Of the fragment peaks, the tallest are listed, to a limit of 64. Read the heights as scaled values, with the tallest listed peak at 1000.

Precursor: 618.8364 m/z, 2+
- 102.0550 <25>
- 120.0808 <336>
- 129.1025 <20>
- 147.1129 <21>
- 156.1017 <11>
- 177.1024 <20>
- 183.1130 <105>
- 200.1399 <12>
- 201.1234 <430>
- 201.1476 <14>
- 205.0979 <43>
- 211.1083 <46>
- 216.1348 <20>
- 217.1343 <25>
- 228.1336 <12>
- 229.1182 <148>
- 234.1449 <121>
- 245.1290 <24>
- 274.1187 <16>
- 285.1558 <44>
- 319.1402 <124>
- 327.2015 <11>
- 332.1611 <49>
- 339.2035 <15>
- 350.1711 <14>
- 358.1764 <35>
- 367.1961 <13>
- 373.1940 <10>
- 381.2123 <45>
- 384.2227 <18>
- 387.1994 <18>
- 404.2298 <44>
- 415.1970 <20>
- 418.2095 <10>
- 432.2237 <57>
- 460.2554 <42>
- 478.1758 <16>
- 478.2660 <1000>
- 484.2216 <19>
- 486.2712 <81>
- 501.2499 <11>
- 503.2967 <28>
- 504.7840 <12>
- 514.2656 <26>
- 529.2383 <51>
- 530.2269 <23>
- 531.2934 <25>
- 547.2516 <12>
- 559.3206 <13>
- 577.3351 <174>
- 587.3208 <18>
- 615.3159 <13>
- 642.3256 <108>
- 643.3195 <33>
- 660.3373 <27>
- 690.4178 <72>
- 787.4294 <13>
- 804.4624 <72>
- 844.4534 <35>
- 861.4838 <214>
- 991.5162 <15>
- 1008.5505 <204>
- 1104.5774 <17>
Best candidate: EVFGNLVPFSK
Chance of being right: 0.99
Not ruled out: none close
Mods: none
Chemical formula: C59H89N13O16
Matched intensity: 87%
Backbone bonds with an ion: 9 of 10
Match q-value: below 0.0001
Protein's organism: Cellulophaga lytica
Peak annotations:
- 147.1129: y(1)
- 234.1449: y(2)
- 381.2123: y(3)
- 478.2660: y(4)
- 577.3351: y(5)
- 690.4178: y(6)
- 804.4624: y(7)
- 861.4838: y(8)
- 1008.5505: y(9)
- 504.7840: y(9)++
- 229.1182: b(2)
- 547.2516: b(5)
- 660.3373: b(6)
- 129.1025: y(1)-H2O
- 216.1348: y(2)-H2O
- 460.2554: y(4)-H2O
- 559.3206: y(5)-H2O
- 787.4294: y(7)-NH3
- 844.4534: y(8)-NH3
- 211.1083: b(2)-H2O
- 358.1764: b(3)-H2O
- 415.1970: b(4)-H2O
- 529.2383: b(5)-H2O
- 530.2269: b(5)-NH3
- 642.3256: b(6)-H2O
- 102.0550: a(1)
- 201.1234: a(2)
- 177.1024: FG-CO internal
- 200.1399: NL-CO internal
- 205.0979: FG internal
- 217.1343: PF-CO internal
- 228.1336: NL internal
- 245.1290: PF internal
- 285.1558: GNL internal
- 319.1402: FGN internal
- 327.2015: NLV internal
- 332.1611: PFS internal
- 384.2227: GNLV internal
- 418.2095: VFGN internal
- 432.2237: FGNL internal
- 120.0808: immonium F

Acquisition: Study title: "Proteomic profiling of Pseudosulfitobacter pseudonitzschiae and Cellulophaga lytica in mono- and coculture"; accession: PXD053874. Organisms in this study: Cellulophaga lytica and Pseudosulfitobacter pseudonitzschiae. The sample: material: cells from agar colonies; medium: RMAR agar (1.2% agar). The proteins underwent trypsin digestion. Note that the data were acquired on Orbitrap Exploris 480 with HCD fragmentation.